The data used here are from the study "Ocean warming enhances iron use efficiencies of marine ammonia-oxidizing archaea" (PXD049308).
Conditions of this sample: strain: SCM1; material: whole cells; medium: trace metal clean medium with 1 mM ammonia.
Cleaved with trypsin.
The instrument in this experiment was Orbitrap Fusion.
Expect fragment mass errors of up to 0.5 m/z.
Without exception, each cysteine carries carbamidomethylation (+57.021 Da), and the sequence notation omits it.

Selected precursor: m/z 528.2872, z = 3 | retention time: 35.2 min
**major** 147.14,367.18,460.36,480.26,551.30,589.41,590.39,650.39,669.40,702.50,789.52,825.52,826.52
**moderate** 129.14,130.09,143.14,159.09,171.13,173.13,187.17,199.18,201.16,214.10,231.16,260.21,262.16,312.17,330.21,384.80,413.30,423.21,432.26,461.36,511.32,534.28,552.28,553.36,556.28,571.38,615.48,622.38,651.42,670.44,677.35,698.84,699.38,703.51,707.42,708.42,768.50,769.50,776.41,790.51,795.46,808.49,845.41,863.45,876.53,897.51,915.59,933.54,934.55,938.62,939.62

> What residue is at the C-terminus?
The residue is lysine (K).

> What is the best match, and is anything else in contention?
- DNHIAVGSSLESLIK	confident, 99%

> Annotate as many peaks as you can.
  129.14 y1-H2O
  130.09 y1-NH3
  147.14 y1
  187.17 y3++
  260.21 y2
  367.18 b3
  432.26 b9-H2O++
  460.36 y4
  461.36 y4 iso1
  480.26 b4
  534.28 b5-NH3
  551.30 b5
  571.38 y5-H2O
  589.41 y5
  590.39 y5 iso1
  622.38 a6
  650.39 b6
  651.42 b6 iso1
  677.35 y13++
  702.50 y6
  703.51 y6 iso1
  707.42 b7
  708.42 b7 iso1
  776.41 b8-H2O
  789.52 y7
  790.51 y7 iso1
  863.45 b9-H2O
  876.53 y8
  915.59 y9-H2O
  933.54 y9
  934.55 y9 iso1